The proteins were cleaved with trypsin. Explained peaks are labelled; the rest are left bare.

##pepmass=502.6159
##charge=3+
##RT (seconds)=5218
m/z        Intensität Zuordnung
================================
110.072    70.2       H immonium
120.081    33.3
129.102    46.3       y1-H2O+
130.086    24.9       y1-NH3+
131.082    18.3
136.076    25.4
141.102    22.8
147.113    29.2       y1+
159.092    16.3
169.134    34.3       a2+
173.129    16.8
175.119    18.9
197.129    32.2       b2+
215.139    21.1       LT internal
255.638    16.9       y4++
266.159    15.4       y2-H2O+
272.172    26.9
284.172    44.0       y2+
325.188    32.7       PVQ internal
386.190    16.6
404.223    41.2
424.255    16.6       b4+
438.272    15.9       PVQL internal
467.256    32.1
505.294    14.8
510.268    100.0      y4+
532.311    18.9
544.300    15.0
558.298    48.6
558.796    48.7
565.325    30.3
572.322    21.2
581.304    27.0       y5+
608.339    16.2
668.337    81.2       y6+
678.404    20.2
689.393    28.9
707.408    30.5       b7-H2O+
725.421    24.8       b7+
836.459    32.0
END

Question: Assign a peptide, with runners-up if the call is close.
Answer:
* VPVQLTSISAPEHK	very strong

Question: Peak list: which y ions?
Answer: y1, y2, y4, y5 and y6.